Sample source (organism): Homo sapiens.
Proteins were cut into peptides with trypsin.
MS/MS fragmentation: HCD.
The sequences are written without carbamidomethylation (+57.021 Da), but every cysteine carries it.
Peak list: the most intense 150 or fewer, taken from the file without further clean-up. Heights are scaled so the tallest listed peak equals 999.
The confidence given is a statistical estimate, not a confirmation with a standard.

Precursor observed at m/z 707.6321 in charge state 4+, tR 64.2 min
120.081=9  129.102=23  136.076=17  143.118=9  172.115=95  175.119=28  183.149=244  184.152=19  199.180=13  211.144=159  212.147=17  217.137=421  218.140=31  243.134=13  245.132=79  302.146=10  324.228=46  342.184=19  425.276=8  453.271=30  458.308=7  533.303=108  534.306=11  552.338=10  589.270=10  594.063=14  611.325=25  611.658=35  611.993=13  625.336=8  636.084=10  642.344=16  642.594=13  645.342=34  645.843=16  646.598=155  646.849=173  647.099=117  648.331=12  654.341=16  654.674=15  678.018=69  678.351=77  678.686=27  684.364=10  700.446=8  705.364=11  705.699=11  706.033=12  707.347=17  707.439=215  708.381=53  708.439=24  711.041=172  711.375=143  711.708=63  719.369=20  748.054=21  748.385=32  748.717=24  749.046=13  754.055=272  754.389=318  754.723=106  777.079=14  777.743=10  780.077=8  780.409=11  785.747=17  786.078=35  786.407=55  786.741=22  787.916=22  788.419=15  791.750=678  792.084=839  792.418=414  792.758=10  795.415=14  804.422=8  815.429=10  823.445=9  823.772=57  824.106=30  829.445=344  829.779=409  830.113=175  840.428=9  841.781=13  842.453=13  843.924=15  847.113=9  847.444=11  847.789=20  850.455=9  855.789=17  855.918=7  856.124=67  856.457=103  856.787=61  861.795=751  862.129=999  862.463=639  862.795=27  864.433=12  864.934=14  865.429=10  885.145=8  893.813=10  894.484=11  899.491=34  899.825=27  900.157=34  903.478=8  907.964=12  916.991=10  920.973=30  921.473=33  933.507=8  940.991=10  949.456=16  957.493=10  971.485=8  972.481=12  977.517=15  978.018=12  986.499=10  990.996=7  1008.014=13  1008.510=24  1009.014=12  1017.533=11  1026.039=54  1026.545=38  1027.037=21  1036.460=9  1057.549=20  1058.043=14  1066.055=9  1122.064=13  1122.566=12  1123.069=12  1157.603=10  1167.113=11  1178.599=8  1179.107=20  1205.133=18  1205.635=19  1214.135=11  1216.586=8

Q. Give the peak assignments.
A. 175.119 (y1) | 183.149 (internal LP-CO) | 184.152 (internal LP-CO 13C) | 211.144 (internal LP) | 212.147 (internal LP 13C) | 217.137 (a2) | 218.140 (a2 13C) | 243.134 (internal LE) | 245.132 (b2) | 302.146 (y3-NH3) | 324.228 (internal LPL) | 342.184 (b3) | 453.271 (internal PLLE) | 533.303 (y5) | 534.306 (y5 13C) | 552.338 (internal PLLEV) | 611.325 (y16(3+)) | 611.658 (y16(3+) 13C) | 611.993 (y16(3+) 13C2) | 645.342 (y12(2+)) | 645.843 (y12(2+) 13C) | 646.598 (y23(4+)) | 646.849 (y23(4+) 13C) | 647.099 (y23(4+) 13C2) | 648.331 (y6) | 654.341 (y17(3+)) | 654.674 (y17(3+) 13C) | 678.018 (y18(3+)) | 678.351 (y18(3+) 13C) | 678.686 (y18(3+) 13C2) | 711.041 (y19(3+)) | 711.375 (y19(3+) 13C) | 711.708 (y19(3+) 13C2) | 719.369 (y7) | 754.055 (y20(3+)) | 754.389 (y20(3+) 13C) | 754.723 (y20(3+) 13C2) | 787.916 (y14(2+)) | 788.419 (y14(2+) 13C) | 791.750 (y21(3+)) | 792.084 (y21(3+) 13C) | 792.418 (y21(3+) 13C2) | 792.758 (y21(3+) 13C3) | 829.445 (y22(3+)) | 829.779 (y22(3+) 13C) | 830.113 (y22(3+) 13C2) | 843.924 (y15-NH3(2+)) | 861.795 (y23(3+)) | 862.129 (y23(3+) 13C) | 862.463 (y23(3+) 13C2) | 862.795 (y23(3+) 13C3) | 899.491 (y24(3+)) | 899.825 (y24(3+) 13C) | 900.157 (y24(3+) 13C2) | 907.964 (y16-NH3(2+)) | 949.456 (y9) | 1008.014 (y18-NH3(2+)) | 1008.510 (y18-NH3(2+) 13C) | 1009.014 (y18-NH3(2+) 13C2) | 1057.549 (y19-NH3(2+)) | 1058.043 (y19-NH3(2+) 13C) | 1066.055 (y19(2+)) | 1122.064 (y20-NH3(2+)) | 1122.566 (y20-NH3(2+) 13C) | 1123.069 (y20-NH3(2+) 13C2) | 1178.599 (y21-NH3(2+)) | 1179.107 (y21-NH3(2+) 13C)

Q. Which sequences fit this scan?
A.
  MLPLLEVAEKEREALRTEADTISGR [99%]